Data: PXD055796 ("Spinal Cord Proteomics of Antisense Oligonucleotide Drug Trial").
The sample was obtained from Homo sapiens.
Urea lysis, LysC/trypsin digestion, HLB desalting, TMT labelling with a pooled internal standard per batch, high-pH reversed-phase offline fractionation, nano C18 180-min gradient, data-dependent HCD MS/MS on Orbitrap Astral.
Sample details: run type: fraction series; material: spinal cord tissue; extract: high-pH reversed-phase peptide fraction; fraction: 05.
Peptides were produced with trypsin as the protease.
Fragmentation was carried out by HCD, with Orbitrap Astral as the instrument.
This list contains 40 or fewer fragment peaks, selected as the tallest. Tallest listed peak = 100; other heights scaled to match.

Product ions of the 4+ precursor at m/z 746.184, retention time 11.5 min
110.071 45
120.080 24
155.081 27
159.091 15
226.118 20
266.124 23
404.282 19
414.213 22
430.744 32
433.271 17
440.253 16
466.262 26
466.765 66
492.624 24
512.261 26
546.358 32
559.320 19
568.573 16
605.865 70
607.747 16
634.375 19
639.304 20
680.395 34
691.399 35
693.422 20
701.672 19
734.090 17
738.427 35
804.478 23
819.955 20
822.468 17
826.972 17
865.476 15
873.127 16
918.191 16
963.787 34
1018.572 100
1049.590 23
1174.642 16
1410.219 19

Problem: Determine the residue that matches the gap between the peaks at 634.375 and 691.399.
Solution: The gap comes to 57.024. The residue that fits is glycine (G), residue mass 57.021.

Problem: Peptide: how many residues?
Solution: A total of 18 residues.

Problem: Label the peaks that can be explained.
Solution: 110.071 (immonium H); 404.282 (b1+); 414.213 (int LYH); 492.624 (y7+++); 605.865 (y5++); 634.375 (b3+); 691.399 (b4+); 738.427 (y7++); 804.478 (b5+); 819.955 (y8++); 822.468 (b12++); 1018.572 (b7+)

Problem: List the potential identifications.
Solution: [+304.2071]-VTEGLVDVILYHQPDDK[+304.2071]K[+304.2071]
Match probability: 0.99

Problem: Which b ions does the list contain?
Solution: b1, b3, b4, b5, b7 and b12.

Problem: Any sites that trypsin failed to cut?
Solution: Yes; the enzyme missed 1, after K17.